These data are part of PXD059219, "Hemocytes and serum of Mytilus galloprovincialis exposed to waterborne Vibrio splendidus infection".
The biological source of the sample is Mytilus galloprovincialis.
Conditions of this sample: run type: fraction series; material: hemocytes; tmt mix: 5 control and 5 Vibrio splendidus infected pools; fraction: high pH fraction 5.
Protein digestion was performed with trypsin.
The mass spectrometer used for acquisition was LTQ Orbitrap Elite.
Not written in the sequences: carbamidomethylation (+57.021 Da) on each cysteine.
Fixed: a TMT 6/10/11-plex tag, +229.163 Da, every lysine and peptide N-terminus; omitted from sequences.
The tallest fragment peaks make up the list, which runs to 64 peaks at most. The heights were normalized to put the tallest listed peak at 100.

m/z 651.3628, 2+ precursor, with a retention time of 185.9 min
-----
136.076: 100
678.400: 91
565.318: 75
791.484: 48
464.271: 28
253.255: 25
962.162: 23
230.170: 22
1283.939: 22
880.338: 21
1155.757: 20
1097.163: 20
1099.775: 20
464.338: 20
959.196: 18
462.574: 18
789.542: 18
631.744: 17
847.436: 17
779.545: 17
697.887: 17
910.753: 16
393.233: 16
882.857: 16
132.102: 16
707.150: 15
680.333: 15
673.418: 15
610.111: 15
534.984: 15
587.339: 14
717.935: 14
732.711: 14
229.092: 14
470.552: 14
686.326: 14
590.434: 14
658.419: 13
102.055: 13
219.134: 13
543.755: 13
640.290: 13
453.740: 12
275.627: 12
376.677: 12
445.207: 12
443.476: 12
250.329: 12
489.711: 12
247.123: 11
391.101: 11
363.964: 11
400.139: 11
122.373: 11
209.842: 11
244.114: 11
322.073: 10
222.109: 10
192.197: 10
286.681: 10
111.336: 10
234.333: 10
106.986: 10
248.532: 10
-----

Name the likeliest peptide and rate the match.
1. YATLLEYSL - 99%

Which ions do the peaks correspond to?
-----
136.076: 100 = imm Y
678.400: 91 = b4+
565.318: 75 = b3+
791.484: 48 = b5+
464.271: 28 = b2+
253.255: 25 = ?
962.162: 23 = ?
230.170: 22 = intact tag
1283.939: 22 = ?
880.338: 21 = ?
1155.757: 20 = ?
1097.163: 20 = ?
1099.775: 20 = ?
464.338: 20 = ?
959.196: 18 = ?
462.574: 18 = ?
789.542: 18 = ?
631.744: 17 = ?
847.436: 17 = ?
779.545: 17 = ?
697.887: 17 = ?
910.753: 16 = ?
393.233: 16 = b1+
882.857: 16 = ?
132.102: 16 = y1+
707.150: 15 = ?
680.333: 15 = ?
673.418: 15 = ?
610.111: 15 = ?
534.984: 15 = ?
587.339: 14 = ?
717.935: 14 = ?
732.711: 14 = ?
229.092: 14 = ?
470.552: 14 = ?
686.326: 14 = ?
590.434: 14 = ?
658.419: 13 = ?
102.055: 13 = imm E
219.134: 13 = y2+
543.755: 13 = ?
640.290: 13 = ?
453.740: 12 = ?
275.627: 12 = ?
376.677: 12 = ?
445.207: 12 = ?
443.476: 12 = ?
250.329: 12 = ?
489.711: 12 = ?
247.123: 11 = ?
391.101: 11 = ?
363.964: 11 = ?
400.139: 11 = ?
122.373: 11 = ?
209.842: 11 = ?
244.114: 11 = ?
322.073: 10 = ?
222.109: 10 = ?
192.197: 10 = ?
286.681: 10 = ?
111.336: 10 = ?
234.333: 10 = ?
106.986: 10 = ?
248.532: 10 = ?
-----

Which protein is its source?
KY-like immunoglobulin-like domain-containing protein (MGAL_10B048106, A0A8B6CNV4), residues 210 to 218.

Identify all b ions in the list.
b1, b2, b3, b4 and b5.

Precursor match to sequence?
Compared with the calculated m/z (651.3632), the error amounts to -0.5 ppm.

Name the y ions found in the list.
y1 and y2.